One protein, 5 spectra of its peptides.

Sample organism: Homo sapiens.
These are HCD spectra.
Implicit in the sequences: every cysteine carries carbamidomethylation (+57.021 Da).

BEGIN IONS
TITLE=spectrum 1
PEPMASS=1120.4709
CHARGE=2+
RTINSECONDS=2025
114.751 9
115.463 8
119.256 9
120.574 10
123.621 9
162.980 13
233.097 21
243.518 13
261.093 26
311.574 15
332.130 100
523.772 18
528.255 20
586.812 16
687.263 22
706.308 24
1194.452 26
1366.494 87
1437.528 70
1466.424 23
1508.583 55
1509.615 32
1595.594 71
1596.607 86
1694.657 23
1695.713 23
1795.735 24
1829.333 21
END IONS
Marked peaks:
233.10 a2
261.09 b2
332.13 b3
528.26 b5-H2O
706.31 y6
1194.45 y10
1366.49 y12
1437.53 y13
1508.58 y14
1595.59 y15
1596.61 y15 iso1
1694.66 y16
1795.74 y17
First choice: MEAITVSAAGDEDEDESGEER
Reliability: 99%

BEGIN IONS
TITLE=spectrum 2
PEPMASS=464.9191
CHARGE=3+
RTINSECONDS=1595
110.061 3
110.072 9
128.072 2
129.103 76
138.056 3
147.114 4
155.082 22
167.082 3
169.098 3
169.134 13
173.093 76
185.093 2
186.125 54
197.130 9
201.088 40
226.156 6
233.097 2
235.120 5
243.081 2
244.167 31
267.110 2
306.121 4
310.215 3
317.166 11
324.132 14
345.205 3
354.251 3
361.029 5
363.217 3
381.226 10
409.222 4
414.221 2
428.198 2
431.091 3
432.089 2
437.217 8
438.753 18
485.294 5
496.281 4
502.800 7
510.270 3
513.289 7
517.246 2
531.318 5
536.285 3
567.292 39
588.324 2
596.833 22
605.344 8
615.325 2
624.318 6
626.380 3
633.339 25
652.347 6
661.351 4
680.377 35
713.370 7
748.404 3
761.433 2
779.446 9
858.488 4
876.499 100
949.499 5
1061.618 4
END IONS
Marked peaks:
110.07 H immonium
129.10 y1-H2O
147.11 y1
169.13 PV-CO internal
173.09 a2
186.13 GK internal
197.13 PV internal
201.09 b2
226.16 y2-H2O
235.12 HP internal
244.17 y2
267.11 EH internal
306.12 GEH-H2O internal
310.22 PVL internal
317.17 MGK internal
324.13 GEH internal
363.22 y3-H2O
381.23 y3
414.22 MGKP internal
437.22 LGEH internal
438.75 y8 2+
496.28 PVLGE internal
502.80 y9 2+
510.27 y4
517.25 b5
531.32 y10 2+
567.29 y5
588.32 y11-NH3 2+
596.83 y11 2+
633.34 PVLGEH internal
652.35 y12-H2O 2+
661.35 y12 2+
680.38 y6
713.37 b7
761.43 y7-H2O
779.45 y7
858.49 y8-H2O
876.50 y8
1061.62 y10
First choice: AEMGKPVLGEHPK
Reliability: 99%

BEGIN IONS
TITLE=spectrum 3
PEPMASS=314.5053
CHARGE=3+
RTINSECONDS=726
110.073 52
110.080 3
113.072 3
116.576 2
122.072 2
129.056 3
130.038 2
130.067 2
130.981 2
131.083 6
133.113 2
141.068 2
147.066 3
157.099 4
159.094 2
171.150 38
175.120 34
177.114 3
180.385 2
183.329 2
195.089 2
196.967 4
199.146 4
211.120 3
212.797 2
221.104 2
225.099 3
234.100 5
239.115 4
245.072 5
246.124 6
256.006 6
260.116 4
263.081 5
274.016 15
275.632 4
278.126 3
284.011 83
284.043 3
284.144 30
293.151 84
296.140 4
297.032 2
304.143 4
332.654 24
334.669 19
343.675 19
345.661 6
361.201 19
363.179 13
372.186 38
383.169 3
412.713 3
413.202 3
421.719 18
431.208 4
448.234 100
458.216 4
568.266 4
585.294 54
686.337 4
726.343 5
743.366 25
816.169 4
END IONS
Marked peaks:
110.07 H immonium
157.10 VG internal
159.09 W immonium
171.15 a2
175.12 y1
199.15 b2
211.12 TH-CO internal
221.10 TH-H2O internal
225.10 HS internal
239.12 TH internal
278.13 GTH-H2O internal
284.14 y4-H2O 2+
293.15 y4 2+
296.14 GTH internal
334.67 y5-H2O 2+
343.68 y5 2+
361.20 y2
363.18 y6-H2O 2+
372.19 y6 2+
383.17 GTHS internal
412.71 y7-H2O 2+
421.72 y7 2+
431.21 y3-NH3
448.23 y3
568.27 y4-NH3
585.29 y4
686.34 y5
726.34 y6-NH3
743.37 y6
First choice: VVGTHSWR
Reliability: 99%

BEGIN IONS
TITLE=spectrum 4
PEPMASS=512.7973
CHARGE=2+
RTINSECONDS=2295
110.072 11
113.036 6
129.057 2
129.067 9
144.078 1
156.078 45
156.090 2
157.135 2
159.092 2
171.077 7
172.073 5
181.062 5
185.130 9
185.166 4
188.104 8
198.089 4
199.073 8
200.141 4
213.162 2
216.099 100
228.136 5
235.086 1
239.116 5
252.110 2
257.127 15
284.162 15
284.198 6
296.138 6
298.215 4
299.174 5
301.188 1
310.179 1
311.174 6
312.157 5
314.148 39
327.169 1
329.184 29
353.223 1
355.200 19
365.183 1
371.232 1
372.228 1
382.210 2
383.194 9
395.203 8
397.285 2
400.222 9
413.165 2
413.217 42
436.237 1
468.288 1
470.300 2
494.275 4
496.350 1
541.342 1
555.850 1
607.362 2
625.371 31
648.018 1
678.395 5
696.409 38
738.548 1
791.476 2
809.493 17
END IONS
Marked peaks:
110.07 H immonium
156.08 y1
157.14 LA-CO internal
185.13 LA internal
185.17 LV-CO internal
188.10 a2
198.09 b2-H2O
199.07 b2-NH3
200.14 NL-CO internal
213.16 LV internal
216.10 b2
228.14 NL internal
239.12 y2-H2O
257.13 y2
284.20 ALV internal
296.14 y3-H2O
298.22 LAL internal
299.17 NLA internal
301.19 a3
311.17 b3-H2O
312.16 b3-NH3
314.15 y3
329.18 b3
372.23 a4
382.21 b4-H2O
383.19 b4-NH3
395.20 y4-H2O
397.29 LALV internal
400.22 b4
413.22 y4
494.28 y5-H2O
607.36 y6-H2O
625.37 y6
678.40 y7-H2O
696.41 y7
791.48 y8-H2O
809.49 y8
First choice: TNLALVVGTH
Reliability: 99%

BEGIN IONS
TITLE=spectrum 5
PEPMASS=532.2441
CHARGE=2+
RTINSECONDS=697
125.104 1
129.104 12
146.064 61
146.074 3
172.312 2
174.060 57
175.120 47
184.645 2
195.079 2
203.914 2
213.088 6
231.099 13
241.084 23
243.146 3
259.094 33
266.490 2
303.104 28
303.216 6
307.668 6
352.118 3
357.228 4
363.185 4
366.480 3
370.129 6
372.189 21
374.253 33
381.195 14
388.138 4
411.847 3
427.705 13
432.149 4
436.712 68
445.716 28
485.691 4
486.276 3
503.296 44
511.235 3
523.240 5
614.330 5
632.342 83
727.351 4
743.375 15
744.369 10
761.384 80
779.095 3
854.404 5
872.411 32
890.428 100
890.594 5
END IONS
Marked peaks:
146.06 a1
174.06 b1
175.12 y1
231.10 EE-CO internal
241.08 EE-H2O internal
243.15 y4-H2O 2+
259.09 EE internal
303.10 b2
303.22 y2
307.67 y5-H2O 2+
357.23 y3-NH3
370.13 EEE-H2O internal
372.19 y6-H2O 2+
374.25 y3
381.20 y6 2+
388.14 EEE internal
432.15 b3
436.71 y7-H2O 2+
445.72 y7 2+
503.30 y4
523.24 precursor-H2O 2+
614.33 y5-H2O
632.34 y5
743.38 y6-H2O
761.38 y6
872.41 y7-H2O
890.43 y7
First choice: (+42.01)-MEEEEAKR
Reliability: 99%

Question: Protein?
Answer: Sodium/calcium exchanger 3 (SLC8A3, P57103).

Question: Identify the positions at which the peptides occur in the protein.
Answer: MEEEEAKR (644-651), AEMGKPVLGEHPK (653-665), TNLALVVGTH (687-696), VVGTHSWR (692-699), MEAITVSAAGDEDEDESGEER (703-723).

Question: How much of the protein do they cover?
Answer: 6% of the sequence (55 out of 927 residues).